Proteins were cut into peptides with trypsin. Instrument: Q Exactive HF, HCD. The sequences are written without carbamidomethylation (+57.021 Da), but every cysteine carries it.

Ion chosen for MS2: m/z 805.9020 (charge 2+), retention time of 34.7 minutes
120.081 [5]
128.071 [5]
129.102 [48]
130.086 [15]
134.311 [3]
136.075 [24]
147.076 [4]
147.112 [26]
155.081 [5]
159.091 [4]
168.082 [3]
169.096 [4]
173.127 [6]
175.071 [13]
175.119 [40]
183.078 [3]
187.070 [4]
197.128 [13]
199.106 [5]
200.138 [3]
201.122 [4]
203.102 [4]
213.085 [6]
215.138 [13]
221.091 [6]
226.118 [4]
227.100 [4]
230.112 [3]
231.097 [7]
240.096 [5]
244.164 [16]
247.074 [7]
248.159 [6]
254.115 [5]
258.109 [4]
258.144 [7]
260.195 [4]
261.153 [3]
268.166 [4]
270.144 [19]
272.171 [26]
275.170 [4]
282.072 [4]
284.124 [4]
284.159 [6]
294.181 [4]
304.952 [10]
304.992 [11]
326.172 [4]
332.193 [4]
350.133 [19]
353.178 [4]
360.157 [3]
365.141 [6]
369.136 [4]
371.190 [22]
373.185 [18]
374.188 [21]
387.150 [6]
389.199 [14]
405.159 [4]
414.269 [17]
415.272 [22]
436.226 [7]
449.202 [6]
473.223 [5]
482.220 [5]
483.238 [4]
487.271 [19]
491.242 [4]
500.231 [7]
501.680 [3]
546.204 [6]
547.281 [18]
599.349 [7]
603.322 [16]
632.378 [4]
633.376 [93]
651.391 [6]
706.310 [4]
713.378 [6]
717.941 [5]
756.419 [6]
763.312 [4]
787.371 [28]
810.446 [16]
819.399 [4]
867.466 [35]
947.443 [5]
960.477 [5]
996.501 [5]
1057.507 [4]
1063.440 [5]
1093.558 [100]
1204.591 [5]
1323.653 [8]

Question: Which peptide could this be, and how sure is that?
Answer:
- SSITEPEGPGGPNIQK (0.99)

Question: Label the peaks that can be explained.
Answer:
y1-H2O	129.102
y1-NH3	130.086
a2	147.076
y1	147.112
b2	175.071
y2-NH3	258.144
b3-H2O	270.144
y2	275.170
internal PEG	284.124
b4-H2O	371.190
b4	389.199
b5-H2O	500.231
y11 2+	547.281
y5	599.349
y8	810.446
y9	867.466
y10	996.501
y11	1093.558
y12-H2O	1204.591
y13	1323.653